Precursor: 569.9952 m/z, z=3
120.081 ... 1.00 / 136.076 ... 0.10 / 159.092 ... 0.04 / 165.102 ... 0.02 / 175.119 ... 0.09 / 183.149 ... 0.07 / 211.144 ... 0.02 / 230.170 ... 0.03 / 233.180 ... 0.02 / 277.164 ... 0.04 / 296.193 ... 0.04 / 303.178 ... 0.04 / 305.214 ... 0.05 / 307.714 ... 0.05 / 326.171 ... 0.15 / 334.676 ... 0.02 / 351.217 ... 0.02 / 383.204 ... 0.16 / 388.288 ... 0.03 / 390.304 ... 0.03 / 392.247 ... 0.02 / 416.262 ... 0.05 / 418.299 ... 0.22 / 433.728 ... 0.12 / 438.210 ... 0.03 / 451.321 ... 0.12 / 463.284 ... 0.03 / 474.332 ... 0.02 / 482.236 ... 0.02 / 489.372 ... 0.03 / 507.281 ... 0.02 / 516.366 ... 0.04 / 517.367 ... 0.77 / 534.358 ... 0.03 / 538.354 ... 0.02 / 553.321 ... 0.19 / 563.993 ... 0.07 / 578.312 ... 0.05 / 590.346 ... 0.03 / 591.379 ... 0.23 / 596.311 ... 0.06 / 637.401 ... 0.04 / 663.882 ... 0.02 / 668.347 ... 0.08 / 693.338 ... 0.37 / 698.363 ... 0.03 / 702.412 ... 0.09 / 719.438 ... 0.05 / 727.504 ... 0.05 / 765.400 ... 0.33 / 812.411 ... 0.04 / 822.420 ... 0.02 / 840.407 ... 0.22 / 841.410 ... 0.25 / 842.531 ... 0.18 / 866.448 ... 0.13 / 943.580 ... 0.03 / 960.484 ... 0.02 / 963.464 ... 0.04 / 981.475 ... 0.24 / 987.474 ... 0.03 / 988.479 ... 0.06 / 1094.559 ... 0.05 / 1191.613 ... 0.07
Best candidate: [+304.2071]-LVPIDTPDHLQR
Confidence: 0.99
Molecular formula: C70[13C]7H127N19[15N]2O22
Calculated mass: 1706.9640 Da
Precursor error: -0.1 ppm
Bonds covered: 11 of 11
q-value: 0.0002
Protein match: E3 ubiquitin-protein ligase HECTD3 (Hectd3, Q3U487)
Location: 152-163
Peak identities:
- y1+, 175.119
- y2+, 303.178
- y3+, 416.262
- y4+, 553.321
- y4++, 277.164
- y5+, 668.347
- y5++, 334.676
- y6+, 765.400
- y6++, 383.204
- y7+, 866.448
- y7++, 433.728
- y8+, 981.475
- y9+, 1094.559
- y10+, 1191.613
- y10++, 596.311
- b1+, 418.299
- b2+, 517.367
- b4+, 727.504
- b5+, 842.531
- b6+, 943.580
- y8-H2O+, 963.464
- y8-H2O++, 482.236
- a1+, 390.304
- a2+, 489.372
- p-H2O+++, 563.993
- internal PI-CO, 183.149
- internal PI, 211.144
- internal PID, 326.171
- tag ion, 305.214

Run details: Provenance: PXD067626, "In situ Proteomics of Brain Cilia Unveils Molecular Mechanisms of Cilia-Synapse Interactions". The sample material stems from Mus musculus. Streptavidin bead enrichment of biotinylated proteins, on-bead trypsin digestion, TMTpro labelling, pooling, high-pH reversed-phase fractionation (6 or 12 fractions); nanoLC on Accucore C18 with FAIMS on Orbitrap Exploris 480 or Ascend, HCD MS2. Conditions of this sample: extract: streptavidin-enriched biotinylated proteins; fraction: fraction 6. The proteins had been digested by trypsin. MS/MS fragmentation: HCD.